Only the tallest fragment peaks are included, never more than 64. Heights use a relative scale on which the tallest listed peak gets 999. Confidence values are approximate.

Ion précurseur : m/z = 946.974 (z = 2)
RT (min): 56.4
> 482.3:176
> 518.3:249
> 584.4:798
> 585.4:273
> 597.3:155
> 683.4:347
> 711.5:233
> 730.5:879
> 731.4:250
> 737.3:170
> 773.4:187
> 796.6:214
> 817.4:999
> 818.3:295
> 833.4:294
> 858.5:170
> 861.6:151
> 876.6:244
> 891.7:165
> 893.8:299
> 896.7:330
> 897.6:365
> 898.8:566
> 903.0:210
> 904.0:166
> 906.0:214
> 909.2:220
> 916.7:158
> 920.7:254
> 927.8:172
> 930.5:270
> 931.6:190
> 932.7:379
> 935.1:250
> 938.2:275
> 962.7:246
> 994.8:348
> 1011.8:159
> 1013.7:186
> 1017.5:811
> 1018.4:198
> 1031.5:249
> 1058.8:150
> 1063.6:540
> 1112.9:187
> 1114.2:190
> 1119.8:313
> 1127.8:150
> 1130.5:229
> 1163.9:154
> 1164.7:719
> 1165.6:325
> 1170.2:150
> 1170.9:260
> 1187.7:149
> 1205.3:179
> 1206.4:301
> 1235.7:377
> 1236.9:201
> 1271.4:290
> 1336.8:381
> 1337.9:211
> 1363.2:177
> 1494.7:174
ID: LDVASATAFSLSPDYAHK
Assignment confidence: almost certain
Could also be: none
Modified residues: none; Molecular formula: C85H129N21O28; Monoisotopic mass: 1891.9316 Da; Intensity explained: 40%; Neutral mass: 1891.933 Da; Stretches of unproven order: L1-A4, S5-A6, P13-D14, Y15-K18
Annotated peaks:
| m/z | ion |
|---|---|
| 518.3 | y4 |
| 711.5 | b8-H2O |
| 730.5 | y6 |
| 731.4 | y6 isotope |
| 817.4 | y7 |
| 818.3 | y7 isotope |
| 858.5 | b9-H2O |
| 876.6 | b9 |
| 930.5 | y8 |
| 931.6 | y8 isotope |
| 938.2 | parent-H2O^2+ |
| 1017.5 | y9 |
| 1018.4 | y9 isotope |
| 1164.7 | y10 |
| 1165.6 | y10 isotope |
| 1235.7 | y11 |
| 1236.9 | y11 isotope |
| 1336.8 | y12 |
| 1337.9 | y12 isotope |
| 1494.7 | y14 |

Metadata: Organism(s): Cutibacterium granulosum DSM 20700. enzyme=trypsin. Instrument: Orbitrap Fusion Lumos (fragmentation by CID). Fragment tolerance: 0.5 m/z.